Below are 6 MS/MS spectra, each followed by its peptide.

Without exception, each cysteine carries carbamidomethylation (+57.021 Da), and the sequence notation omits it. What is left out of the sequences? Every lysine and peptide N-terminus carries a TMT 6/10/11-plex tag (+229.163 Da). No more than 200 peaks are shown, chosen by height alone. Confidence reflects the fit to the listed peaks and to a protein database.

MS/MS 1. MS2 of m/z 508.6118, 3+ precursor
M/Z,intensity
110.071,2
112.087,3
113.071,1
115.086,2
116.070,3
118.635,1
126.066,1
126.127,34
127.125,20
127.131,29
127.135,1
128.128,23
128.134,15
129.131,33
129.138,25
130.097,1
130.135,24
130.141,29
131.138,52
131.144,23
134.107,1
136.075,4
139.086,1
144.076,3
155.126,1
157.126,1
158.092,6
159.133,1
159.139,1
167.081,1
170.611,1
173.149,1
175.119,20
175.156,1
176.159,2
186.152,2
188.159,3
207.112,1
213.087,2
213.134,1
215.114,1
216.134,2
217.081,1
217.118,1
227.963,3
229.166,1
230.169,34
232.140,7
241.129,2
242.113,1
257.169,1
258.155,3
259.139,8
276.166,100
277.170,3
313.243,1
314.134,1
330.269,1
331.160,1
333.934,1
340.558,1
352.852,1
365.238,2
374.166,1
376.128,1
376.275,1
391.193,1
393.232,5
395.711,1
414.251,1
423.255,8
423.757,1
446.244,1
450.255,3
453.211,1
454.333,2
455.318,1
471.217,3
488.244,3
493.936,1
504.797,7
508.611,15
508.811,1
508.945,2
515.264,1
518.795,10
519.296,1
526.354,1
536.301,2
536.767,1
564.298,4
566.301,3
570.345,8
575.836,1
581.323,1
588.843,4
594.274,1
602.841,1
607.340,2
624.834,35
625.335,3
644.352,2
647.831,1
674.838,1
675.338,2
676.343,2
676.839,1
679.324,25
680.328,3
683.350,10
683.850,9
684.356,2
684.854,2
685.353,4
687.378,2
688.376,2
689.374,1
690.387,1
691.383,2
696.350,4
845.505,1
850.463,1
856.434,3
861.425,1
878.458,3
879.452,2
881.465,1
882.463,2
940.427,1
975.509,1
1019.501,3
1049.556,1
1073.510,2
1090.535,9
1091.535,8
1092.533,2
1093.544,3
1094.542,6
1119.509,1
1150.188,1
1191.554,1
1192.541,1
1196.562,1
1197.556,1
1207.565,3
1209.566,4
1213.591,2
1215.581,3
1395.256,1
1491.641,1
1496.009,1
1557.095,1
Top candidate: YGNDKPDTR
Estimated confidence: 0.99
Mods: only the fixed ones
Molecular formula: C60[13C]8H108N16[15N]2O21
Backbone bonds with an ion: 8 of 8
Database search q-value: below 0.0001
Protein: Aspartyl-tRNA synthetase, mitochondrial, isoform D (AspRS-m, M9PDL2)
Position in protein: 740-748
Species: Drosophila melanogaster
Fragment ions: y2 = 276.166 | tag reporter = 131.138 | b7 2+ = 624.834 | whole tag = 230.169 | tag reporter = 126.127 | tag reporter = 129.131 | tag reporter = 130.141 | tag reporter = 127.131 | b4 = 679.324 | tag reporter = 129.138 | tag reporter = 130.135 | tag reporter = 131.144 | tag reporter = 128.128 | tag reporter = 127.125 | y1 = 175.119 | p 3+ = 508.611 | tag reporter = 128.134 | b5 2+ = 518.795 | y5 2+ = 423.255 | y2-NH3 = 259.139 | DKP internal = 570.345 | y1-NH3 = 158.092 | b1 = 393.232 | b3 = 564.298 | imm. Y = 136.075 | imm. R-NH3 = 112.087 | y4 = 488.244 | y8 2+ = 566.301 | y2 M+1 = 277.170 | y4-NH3 = 471.217 | b2 = 450.255 | b7 2+ M+1 = 625.335 | y2-H2O = 258.155 | b4 M+1 = 680.328 | PD internal = 213.087 | a1 = 365.238 | p 3+ M+1 = 508.945 | a3 = 536.301 | GNDK internal = 644.352 | y3 = 391.193 | y3-NH3 = 374.166 | tag reporter = 127.135 | y5 2+ M+1 = 423.757 | y5 = 845.505 | DT internal = 217.081 | b5 2+ M+1 = 519.296 | PDT internal = 314.134 | y5-H2O 2+ = 414.251 | KP internal = 455.318

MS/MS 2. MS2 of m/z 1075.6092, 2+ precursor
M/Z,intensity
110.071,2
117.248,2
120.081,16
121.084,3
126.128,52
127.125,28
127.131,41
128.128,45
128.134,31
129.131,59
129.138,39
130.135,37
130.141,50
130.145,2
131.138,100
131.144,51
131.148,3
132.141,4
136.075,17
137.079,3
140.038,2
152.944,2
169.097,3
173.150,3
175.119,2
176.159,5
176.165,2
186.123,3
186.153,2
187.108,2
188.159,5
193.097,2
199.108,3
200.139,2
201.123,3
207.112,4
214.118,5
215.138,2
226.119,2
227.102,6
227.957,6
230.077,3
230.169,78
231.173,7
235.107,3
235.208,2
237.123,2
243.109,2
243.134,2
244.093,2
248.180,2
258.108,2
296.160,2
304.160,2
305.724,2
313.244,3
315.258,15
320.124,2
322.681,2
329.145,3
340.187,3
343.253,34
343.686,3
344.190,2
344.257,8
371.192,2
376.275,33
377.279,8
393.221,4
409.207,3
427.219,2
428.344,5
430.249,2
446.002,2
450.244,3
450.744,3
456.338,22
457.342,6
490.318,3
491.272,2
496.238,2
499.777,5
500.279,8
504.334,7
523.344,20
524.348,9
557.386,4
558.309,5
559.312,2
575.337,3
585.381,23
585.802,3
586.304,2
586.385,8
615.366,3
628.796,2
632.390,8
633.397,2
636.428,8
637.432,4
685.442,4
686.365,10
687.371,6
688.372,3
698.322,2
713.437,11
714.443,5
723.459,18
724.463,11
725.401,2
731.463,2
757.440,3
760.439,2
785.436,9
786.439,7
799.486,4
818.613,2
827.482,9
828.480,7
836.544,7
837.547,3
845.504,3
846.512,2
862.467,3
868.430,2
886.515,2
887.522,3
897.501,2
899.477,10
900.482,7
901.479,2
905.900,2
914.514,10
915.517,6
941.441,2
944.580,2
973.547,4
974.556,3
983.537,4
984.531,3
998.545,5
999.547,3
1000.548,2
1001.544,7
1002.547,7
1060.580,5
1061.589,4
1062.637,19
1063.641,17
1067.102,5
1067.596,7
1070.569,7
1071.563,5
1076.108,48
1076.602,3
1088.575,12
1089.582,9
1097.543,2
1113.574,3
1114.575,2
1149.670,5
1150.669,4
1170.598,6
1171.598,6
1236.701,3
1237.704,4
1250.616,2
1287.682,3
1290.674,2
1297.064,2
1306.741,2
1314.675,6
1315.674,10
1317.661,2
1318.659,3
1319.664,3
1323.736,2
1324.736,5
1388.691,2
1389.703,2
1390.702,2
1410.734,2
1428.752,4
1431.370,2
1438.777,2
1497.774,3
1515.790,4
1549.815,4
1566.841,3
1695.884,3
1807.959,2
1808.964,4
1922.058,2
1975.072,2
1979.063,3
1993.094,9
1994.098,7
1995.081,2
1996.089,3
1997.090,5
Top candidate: LLEQNSSSPEISLFK
Estimated confidence: 0.99
Mods: only the fixed ones
Molecular formula: C91[13C]8H162N20[15N]2O30
Backbone bonds with an ion: 13 of 14
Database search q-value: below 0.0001
Protein: Enhancer of mRNA-decapping protein 3 (Edc3, Q9VVI2)
Position in protein: 520-534
Species: Drosophila melanogaster
Fragment ions: tag reporter = 131.138 | whole tag = 230.169 | tag reporter = 129.131 | tag reporter = 126.128 | tag reporter = 131.144 | tag reporter = 130.141 | tag reporter = 128.128 | tag reporter = 127.131 | tag reporter = 129.138 | tag reporter = 130.135 | b1 = 343.253 | y1 = 376.275 | tag reporter = 128.134 | tag reporter = 127.125 | b3 = 585.381 | b2 = 456.338 | y2 = 523.344 | y7 = 1062.637 | y4 = 723.459 | y7 M+1 = 1063.641 | imm. F = 120.081 | a1 = 315.258 | b8 = 1088.575 | y4 M+1 = 724.463 | b4 = 713.437 | b6 = 914.514 | b8 M+1 = 1089.582 | b5 = 827.482 | y2 M+1 = 524.348 | y1 M+1 = 377.279 | b1 M+1 = 344.257 | y3 = 636.428 | b3 M+1 = 586.385 | b5 M+1 = 828.480 | b7 M+1 = 1002.547 | whole tag M+1 = 231.173 | b7 = 1001.544 | b8-H2O = 1070.569 | y5 = 836.544 | p-NH3 2+ M+1 = 1067.596 | b2 M+1 = 457.342 | PE internal = 227.102 | PEISLF internal = 687.371 | b6 M+1 = 915.517 | b10 = 1314.675 | b4 M+1 = 714.443 | a2 = 428.344 | p-NH3 2+ = 1067.102 | y8 = 1149.670 | a8 = 1060.580 | a8 M+1 = 1061.589 | y14 M+1 = 1808.964 | a5 = 799.486 | tag reporter M+1 = 132.141 | a7 = 973.547 | a3 = 557.386 | a4 = 685.442 | y3 M+1 = 637.432 | b7-H2O = 983.537 | y8 M+1 = 1150.669 | y5 M+1 = 837.547 | PE-CO internal = 199.108 | PEISLF internal M+1 = 688.372 | IS internal = 201.123 | y8 2+ = 575.337 | tag reporter = 131.148 | PEI internal = 340.187 | a7 M+1 = 974.556 | b12-NH3 = 1497.774 | y9 = 1236.701 | imm. F M+1 = 121.084 | SPEI internal = 427.219 | y10 = 1323.736 | EQ internal = 258.108 | LEQ internal = 371.192 | LE-CO internal = 215.138 | LE internal = 243.134 | b11-NH3 = 1410.734 | tag reporter = 130.145 | y14 = 1807.959 | QN internal = 243.109 | a6 = 886.515

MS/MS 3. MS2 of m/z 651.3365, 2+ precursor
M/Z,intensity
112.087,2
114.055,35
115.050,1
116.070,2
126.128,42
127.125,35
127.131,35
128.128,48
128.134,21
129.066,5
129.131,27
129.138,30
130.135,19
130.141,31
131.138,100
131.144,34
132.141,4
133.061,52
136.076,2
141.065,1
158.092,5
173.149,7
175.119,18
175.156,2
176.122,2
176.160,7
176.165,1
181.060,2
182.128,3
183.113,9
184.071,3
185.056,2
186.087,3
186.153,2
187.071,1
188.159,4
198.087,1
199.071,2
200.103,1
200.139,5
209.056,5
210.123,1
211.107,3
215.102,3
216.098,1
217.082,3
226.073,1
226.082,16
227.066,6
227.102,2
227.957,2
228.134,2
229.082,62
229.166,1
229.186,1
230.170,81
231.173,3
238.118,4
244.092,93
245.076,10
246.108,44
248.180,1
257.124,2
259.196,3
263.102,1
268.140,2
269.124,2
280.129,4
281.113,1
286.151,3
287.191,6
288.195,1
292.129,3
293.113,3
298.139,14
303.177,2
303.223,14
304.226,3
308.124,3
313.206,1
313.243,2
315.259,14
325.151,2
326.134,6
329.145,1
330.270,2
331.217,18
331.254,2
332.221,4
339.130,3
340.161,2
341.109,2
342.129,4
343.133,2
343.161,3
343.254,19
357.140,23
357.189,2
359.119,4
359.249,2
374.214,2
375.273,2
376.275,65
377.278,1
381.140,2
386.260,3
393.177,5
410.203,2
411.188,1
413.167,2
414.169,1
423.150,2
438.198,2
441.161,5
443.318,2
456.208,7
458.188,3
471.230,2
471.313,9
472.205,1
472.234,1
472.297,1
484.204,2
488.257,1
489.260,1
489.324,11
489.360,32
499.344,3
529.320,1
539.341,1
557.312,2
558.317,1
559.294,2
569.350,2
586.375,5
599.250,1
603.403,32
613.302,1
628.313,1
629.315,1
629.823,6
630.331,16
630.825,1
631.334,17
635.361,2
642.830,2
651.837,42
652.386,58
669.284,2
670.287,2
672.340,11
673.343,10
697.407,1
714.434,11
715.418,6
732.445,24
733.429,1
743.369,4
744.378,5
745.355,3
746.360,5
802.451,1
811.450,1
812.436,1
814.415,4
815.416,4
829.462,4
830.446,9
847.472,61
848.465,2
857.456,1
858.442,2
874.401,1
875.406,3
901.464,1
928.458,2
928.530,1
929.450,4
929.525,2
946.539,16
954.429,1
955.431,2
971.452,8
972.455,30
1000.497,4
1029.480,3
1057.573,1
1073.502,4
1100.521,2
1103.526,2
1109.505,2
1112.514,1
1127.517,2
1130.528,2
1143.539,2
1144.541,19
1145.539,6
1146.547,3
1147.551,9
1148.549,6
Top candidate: TPEDAANAQR
Estimated confidence: 0.90
Mods: only the fixed ones
Molecular formula: C50[13C]4H89N16[15N]O20
Backbone bonds with an ion: 9 of 9
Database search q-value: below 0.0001
Fragment ions: tag reporter = 131.138 | whole tag = 230.170 | tag reporter = 128.128 | tag reporter = 126.128 | tag reporter = 127.131 | tag reporter = 127.125 | tag reporter = 131.144 | tag reporter = 130.141 | tag reporter = 129.138 | tag reporter = 129.131 | tag reporter = 128.134 | tag reporter = 130.135 | y1 = 175.119 | b1 = 331.217 | y6 = 630.331 | a1 = 303.223 | b4 = 672.340 | y9 = 971.452 | y1-NH3 = 158.092 | b1 M+1 = 332.221 | tag reporter M+1 = 132.141 | b6 = 814.415 | b5 = 743.369 | whole tag M+1 = 231.173 | y2-NH3 = 286.151 | y7 = 745.355 | a1 M+1 = 304.226 | imm. R-NH3 = 112.087 | y3 = 374.214 | y2 = 303.177 | y4-NH3 = 471.230 | b7 = 928.458 | y1 M+1 = 176.122 | b3 = 557.312 | y5 = 559.294 | y3-NH3 = 357.189 | y9-NH3 = 954.429 | y6-NH3 = 613.302 | y8 = 874.401 | a3 = 529.320 | y4 = 488.257 | y4-NH3 M+1 = 472.234

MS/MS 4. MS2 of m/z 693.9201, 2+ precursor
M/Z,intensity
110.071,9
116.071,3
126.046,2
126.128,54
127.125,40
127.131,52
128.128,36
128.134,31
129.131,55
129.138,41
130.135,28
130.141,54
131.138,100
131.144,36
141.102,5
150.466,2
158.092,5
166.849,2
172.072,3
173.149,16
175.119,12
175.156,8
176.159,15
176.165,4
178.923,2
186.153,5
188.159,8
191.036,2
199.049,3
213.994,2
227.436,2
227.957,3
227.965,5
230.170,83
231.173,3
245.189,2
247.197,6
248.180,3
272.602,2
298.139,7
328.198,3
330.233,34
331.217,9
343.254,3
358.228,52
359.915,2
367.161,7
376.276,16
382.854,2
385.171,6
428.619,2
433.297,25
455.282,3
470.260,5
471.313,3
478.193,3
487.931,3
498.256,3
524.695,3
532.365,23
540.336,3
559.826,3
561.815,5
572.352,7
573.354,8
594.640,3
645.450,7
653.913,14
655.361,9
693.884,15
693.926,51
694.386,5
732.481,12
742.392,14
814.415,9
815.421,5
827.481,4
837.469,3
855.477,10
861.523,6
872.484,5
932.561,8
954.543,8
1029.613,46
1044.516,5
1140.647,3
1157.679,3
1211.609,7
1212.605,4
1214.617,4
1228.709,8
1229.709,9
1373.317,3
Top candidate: QPAESIVGK
Estimated confidence: 0.99
Mods: only the fixed ones
Molecular formula: C56[13C]8H109N13[15N]2O18
Backbone bonds with an ion: 8 of 8
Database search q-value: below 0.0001
Protein: SD02803p (fmt, Q95R81)
Position in protein: 846-854
Species: Drosophila melanogaster
Fragment ions: tag reporter = 131.138 | whole tag = 230.170 | tag reporter = 129.131 | tag reporter = 126.128 | tag reporter = 130.141 | b1 = 358.228 | tag reporter = 127.131 | y8 = 1029.613 | tag reporter = 129.138 | tag reporter = 127.125 | tag reporter = 128.128 | tag reporter = 131.144 | a1 = 330.233 | tag reporter = 128.134 | tag reporter = 130.135 | y2 = 433.297 | y3 = 532.365 | y1 = 376.276 | b5 = 742.392 | y5 = 732.481 | b6 = 855.477 | b4 = 655.361 | b7 = 954.543 | y7 = 932.561 | y4 = 645.450 | PAE internal = 298.139 | PAES internal = 385.171 | y6 = 861.523 | a6 = 827.481 | PAESI internal = 498.256 | b2 = 455.282 | whole tag M+1 = 231.173 | b6-H2O = 837.469

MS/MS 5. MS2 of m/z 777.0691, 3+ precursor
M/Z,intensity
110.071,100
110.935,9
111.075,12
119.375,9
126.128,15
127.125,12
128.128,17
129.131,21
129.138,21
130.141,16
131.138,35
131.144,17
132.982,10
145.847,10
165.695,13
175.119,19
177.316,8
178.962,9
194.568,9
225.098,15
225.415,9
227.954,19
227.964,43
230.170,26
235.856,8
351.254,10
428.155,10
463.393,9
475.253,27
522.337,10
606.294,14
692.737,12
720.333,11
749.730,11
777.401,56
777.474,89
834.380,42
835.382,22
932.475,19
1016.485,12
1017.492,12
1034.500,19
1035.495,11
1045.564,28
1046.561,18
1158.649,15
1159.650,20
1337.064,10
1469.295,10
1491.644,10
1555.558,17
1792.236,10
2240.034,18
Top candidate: MNMNNISHLLSVNQELSR
Estimated confidence: 0.99
Mods: only the fixed ones
Molecular formula: C94[13C]4H166N29[15N]O31S2
Backbone bonds with an ion: 9 of 17
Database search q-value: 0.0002
Fragment ions: imm. H = 110.071 | b5 = 834.380 | tag reporter = 131.138 | y9 = 1045.564 | b2 = 475.253 | whole tag = 230.170 | b5 M+1 = 835.382 | tag reporter = 129.138 | tag reporter = 129.131 | y10 M+1 = 1159.650 | y8 = 932.475 | y1 = 175.119 | b7 = 1034.500 | y9 M+1 = 1046.561 | tag reporter = 131.144 | tag reporter = 128.128 | tag reporter = 130.141 | y10 = 1158.649 | tag reporter = 126.128 | SH internal = 225.098 | b3 = 606.294 | b7-H2O M+1 = 1017.492 | imm. H M+1 = 111.075 | b7-H2O = 1016.485 | tag reporter = 127.125 | b4 = 720.333 | b7 M+1 = 1035.495

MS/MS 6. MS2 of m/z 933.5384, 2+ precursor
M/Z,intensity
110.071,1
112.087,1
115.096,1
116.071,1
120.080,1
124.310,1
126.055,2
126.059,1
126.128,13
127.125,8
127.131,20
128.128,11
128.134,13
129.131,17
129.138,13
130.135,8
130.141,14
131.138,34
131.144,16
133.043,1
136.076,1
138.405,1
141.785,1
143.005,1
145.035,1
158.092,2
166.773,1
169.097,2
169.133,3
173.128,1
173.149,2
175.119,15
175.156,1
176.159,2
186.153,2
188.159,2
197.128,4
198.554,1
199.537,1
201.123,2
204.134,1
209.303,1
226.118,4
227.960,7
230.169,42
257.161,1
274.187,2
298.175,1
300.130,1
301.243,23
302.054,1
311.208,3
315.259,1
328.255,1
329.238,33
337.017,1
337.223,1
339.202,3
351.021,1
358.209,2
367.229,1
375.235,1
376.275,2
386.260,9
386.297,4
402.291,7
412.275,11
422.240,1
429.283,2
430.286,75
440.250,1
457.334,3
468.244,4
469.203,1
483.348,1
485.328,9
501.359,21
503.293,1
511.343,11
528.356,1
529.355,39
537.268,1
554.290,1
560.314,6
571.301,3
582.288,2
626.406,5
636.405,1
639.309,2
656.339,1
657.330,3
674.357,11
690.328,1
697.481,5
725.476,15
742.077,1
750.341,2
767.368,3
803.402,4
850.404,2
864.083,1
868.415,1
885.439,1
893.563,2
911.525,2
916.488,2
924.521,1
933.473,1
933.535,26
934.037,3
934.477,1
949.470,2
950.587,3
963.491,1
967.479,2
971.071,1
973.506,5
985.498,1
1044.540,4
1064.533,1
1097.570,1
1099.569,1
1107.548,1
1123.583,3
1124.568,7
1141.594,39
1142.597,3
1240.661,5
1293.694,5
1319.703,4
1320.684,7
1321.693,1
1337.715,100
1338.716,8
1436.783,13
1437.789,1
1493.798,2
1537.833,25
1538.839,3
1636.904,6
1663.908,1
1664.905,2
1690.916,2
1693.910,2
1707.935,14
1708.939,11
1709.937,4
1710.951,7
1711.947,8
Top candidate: VTVPVPAGIENGQTVR
Estimated confidence: 0.99
Mods: only the fixed ones
Molecular formula: C79[13C]4H141N22[15N]O25
Backbone bonds with an ion: 15 of 15
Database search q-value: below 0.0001
Fragment ions: y13 = 1337.715 | b2 = 430.286 | whole tag = 230.169 | b3 = 529.355 | y11 = 1141.594 | tag reporter = 131.138 | b1 = 329.238 | p 2+ = 933.535 | y15 = 1537.833 | a1 = 301.243 | a3 = 501.359 | tag reporter = 127.131 | tag reporter = 129.131 | tag reporter = 131.144 | b5 = 725.476 | y1 = 175.119 | tag reporter = 130.141 | tag reporter = 129.138 | tag reporter = 126.128 | y14 = 1436.783 | tag reporter = 128.134 | tag reporter = 128.128 | b2-H2O = 412.275 | b3-H2O = 511.343 | y6 = 674.357 | tag reporter = 130.135 | tag reporter = 127.125 | y13 M+1 = 1338.716 | a2 = 402.291 | y11-NH3 = 1124.568 | y13-NH3 = 1320.684 | y5 = 560.314 | y12 = 1240.661 | y9 = 973.506 | a5 = 697.481 | b4 = 626.406 | PAGIE internal = 468.244 | y13-H2O = 1319.703 | y7 = 803.402 | PAG internal = 226.118 | y10 = 1044.540 | VP internal = 197.128 | y11 2+ = 571.301 | y11 M+1 = 1142.597 | b8 = 950.587 | VP-CO internal = 169.133 | PAGI internal = 339.202 | y11-H2O = 1123.583 | y15 M+1 = 1538.839 | y6-NH3 = 657.330 | p 2+ M+1 = 934.037 | PAGIEN internal = 582.288 | y2 = 274.187 | y1-NH3 = 158.092 | TV internal = 201.123 | b7 = 893.563 | PA internal = 169.097 | y3-NH3 = 358.209 | y8 = 916.488 | TV-CO internal = 173.128 | y13-NH3 M+1 = 1321.693 | y3 = 375.235 | y4 = 503.293 | PVPAG internal = 422.240 | NGQ internal = 300.130 | y14 M+1 = 1437.789 | imm. R-NH3 = 112.087 | y2-NH3 = 257.161 | TVP internal = 298.175 | p-H2O 2+ = 924.521

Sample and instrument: The sample under study is from Drosophila melanogaster. The study asks how the Cul4-DDB1 substrate receptor BRWD3 controls H3K4 methylation in Drosophila. Anti-HA immunoprecipitates from embryos expressing BRWD3-HA and from Oregon-R control embryos (three biological replicates each) were TMT-labelled, pooled and analysed together to find BRWD3 interactors. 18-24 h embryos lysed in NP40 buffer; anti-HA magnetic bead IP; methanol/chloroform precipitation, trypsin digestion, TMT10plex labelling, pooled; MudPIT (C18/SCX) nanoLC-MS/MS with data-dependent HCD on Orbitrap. Experimental condition: material: embryos; time: 18-24 h after egg laying; extract: anti-HA immunoprecipitation; mixed conditions: BRWD3-HA IP and Oregon-R control IP, 3 replicates each. Digestion of the proteins employed trypsin. Run on Orbitrap Fusion, fragmented with HCD.